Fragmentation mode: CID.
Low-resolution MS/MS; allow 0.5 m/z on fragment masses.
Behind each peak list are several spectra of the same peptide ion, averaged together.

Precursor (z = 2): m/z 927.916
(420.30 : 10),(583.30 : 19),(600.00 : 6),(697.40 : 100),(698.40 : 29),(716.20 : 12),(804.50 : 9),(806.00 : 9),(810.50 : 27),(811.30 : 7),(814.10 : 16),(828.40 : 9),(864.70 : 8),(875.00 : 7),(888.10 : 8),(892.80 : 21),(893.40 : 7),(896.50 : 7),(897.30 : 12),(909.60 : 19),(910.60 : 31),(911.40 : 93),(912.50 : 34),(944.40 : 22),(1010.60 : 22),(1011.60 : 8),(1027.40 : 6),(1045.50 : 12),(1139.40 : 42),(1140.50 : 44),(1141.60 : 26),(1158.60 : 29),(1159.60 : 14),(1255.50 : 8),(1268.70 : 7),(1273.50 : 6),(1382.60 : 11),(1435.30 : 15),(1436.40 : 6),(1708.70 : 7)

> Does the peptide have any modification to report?
No, none.

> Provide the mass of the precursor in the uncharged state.
By the relation M = (m/z − 1.00728) × 2, M is 1853.817 Da.

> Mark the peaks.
{"y4": 420.30, "y5": 583.30, "y6": 697.40, "b6": 716.20, "y7": 810.50, "y14(2+)": 814.10, "b7-17": 828.40, "y8-18": 893.40, "y8": 911.40, "y8 13C": 912.50, "b8": 944.40, "y9": 1010.60, "y9 13C": 1011.60, "b9-18": 1027.40, "b9": 1045.50, "y10": 1139.40, "b10-18": 1140.50, "b10": 1158.60, "b10 13C": 1159.60, "b11-17": 1255.50, "y11": 1268.70, "y12": 1382.60, "b15": 1708.70}

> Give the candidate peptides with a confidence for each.
DIDENEEVTINYGSEK, probability 99%

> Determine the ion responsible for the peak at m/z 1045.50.
The peak at m/z 1045.50 is assigned to b9, which represents the first 9 residues (DIDENEEVT), charge 1+.

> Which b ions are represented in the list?
b6, b8, b9, b10 and b15.

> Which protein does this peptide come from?
SET domain-containing protein 8 (set8, O14135), residues 220 to 235.